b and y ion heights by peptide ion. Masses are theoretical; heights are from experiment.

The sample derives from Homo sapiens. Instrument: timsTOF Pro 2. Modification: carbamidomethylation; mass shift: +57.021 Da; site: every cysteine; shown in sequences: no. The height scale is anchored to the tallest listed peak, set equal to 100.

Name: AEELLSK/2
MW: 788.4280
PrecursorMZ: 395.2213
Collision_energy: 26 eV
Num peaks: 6
234.145 42 y2
330.130 32 b3
347.229 46 y3
460.313 100 y4
589.356 60 y5
718.398 68 y6

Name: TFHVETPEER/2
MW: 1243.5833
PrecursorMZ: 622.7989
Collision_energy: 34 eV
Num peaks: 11
304.162 55 y2
386.182 68 b3
485.251 31 b4
530.257 27 y4
614.293 49 b5
631.305 79 y5
715.341 35 b6
760.347 100 y6
859.416 34 y7
996.474 25 y8
1070.479 14 b9

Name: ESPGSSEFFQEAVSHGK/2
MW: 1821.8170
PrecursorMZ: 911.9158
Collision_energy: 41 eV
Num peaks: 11
341.193 44 y3
428.225 100 y4
458.188 18 b5
527.294 18 y5
545.220 46 b6
598.331 56 y6
674.263 47 b7
727.373 60 y7
821.331 60 b8
855.432 39 y8
968.400 42 b9

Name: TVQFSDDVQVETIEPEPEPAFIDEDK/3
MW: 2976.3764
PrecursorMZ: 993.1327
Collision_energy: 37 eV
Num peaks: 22
329.182 27 b3
391.182 34 y3
467.729 22 y8 2+
476.250 21 b4
506.209 33 y4
563.282 14 b5
580.777 42 y10 2+
619.293 13 y5
693.825 100 y12 2+
758.346 30 y13 2+
766.362 22 y6
793.336 20 b7
814.888 27 y14 2+
892.405 23 b8
934.452 20 y8
979.467 7 y17 2+
1020.463 14 b9
1063.494 22 y9
1119.532 6 b10
1160.547 12 y10
1248.574 15 b11
1386.642 15 y12

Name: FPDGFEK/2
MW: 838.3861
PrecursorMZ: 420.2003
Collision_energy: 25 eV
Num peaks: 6
276.155 100 y2
360.155 55 b3
480.245 80 y4
595.272 67 y5
692.325 60 y6
693.288 45 b6

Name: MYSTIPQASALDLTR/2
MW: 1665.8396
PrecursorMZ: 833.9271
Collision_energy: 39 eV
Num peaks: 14
295.111 26 b2
382.143 61 b3
389.251 54 y3
483.191 32 b4
504.278 10 y4
596.275 84 b5
617.362 29 y5
688.399 40 y6
775.431 9 y7
846.468 9 y8
974.527 27 y9
1071.579 100 y10
1184.663 23 y11
1372.743 11 y13

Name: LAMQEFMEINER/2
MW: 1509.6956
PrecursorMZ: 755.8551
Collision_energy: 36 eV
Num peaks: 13
304.162 27 y2
316.169 43 b3
418.204 83 y3
444.228 35 b4
531.289 56 y4
573.270 45 b5
660.331 70 y5
720.339 19 b6
791.372 100 y6
851.379 32 b7
938.440 37 y7
1067.483 51 y8
1195.541 28 y9

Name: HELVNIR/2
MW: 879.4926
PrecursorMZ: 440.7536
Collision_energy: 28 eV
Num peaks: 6
267.109 100 b2
402.246 55 y3
501.314 61 y4
593.304 28 b5
614.398 31 y5
743.441 79 y6